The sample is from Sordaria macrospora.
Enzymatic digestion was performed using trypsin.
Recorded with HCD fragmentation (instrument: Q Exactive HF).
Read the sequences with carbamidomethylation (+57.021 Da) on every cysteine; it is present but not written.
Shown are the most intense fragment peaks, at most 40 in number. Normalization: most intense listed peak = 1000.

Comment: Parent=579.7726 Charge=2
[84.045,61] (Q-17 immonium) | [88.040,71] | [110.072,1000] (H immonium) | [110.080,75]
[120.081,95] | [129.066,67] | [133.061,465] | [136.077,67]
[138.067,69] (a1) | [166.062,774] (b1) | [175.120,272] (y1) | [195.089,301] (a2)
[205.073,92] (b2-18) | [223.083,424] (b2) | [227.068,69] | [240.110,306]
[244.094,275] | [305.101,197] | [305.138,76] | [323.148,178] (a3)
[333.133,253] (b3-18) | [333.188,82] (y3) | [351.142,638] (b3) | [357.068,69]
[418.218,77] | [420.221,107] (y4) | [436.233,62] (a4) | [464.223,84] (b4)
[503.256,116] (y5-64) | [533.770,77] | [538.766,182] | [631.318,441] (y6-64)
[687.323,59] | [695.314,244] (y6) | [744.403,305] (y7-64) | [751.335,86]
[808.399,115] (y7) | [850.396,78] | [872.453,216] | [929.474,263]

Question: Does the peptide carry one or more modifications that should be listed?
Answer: Yes, modified as follows: formylation on the N-terminus and oxidation on M6.

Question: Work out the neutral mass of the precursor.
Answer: The value is 1157.531 Da, the product of (m/z − 1.00728) and 2.

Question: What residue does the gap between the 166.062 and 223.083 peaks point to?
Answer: It works out to 57.021, which fits glycine (G) (residue mass 57.021).

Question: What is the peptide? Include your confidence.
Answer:
  [Formyl]-HGQLQM[Oxidation]SSAR	0.85

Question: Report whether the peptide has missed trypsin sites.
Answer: Missed cleavages: none.

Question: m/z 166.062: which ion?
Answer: The peak at m/z 166.062 is assigned to b1, which represents the first residue (H), charge 1+.

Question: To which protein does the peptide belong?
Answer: UTP--glucose-1-phosphate uridylyltransferase (SMACR_04810, A0A8S8ZWD4), residues 403 to 412.